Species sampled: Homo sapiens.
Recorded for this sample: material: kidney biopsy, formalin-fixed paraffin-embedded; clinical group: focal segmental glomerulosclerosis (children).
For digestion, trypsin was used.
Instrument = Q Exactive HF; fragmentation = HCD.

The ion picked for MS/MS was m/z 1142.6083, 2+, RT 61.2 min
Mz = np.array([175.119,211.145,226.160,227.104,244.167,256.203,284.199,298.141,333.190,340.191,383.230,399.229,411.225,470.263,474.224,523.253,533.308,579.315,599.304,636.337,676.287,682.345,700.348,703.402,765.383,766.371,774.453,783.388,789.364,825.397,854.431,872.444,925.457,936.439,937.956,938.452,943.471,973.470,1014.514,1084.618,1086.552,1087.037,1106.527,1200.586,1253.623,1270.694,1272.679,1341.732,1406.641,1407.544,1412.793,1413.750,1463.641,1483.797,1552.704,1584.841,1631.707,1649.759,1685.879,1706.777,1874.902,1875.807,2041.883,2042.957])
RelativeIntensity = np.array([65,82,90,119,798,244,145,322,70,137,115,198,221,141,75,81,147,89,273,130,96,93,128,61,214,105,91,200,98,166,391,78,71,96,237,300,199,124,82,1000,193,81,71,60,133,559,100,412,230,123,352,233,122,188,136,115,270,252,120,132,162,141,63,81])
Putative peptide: [+57.0215]-LIDAETTAAAWPNVAAVSITGR
Confidence in the match: likely
Neutral mass: 2283.202 Da
Identified fragments: y11 1084.618, y12 1270.694, y13 1341.732, b8-H2O 854.431, b5 599.304, a2 256.203, b7-H2O 783.388, b9 943.471, b3 399.229, y15 1483.797, y5 533.308, b2 284.199, b4 470.263, b6 700.348, y17 1685.879, y16 1584.841, b6-H2O 682.345, y8 774.453, b10 1014.514, b8 872.444, b9-H2O 925.457, y3 333.190, y1 175.119, y7 703.402, b11 1200.586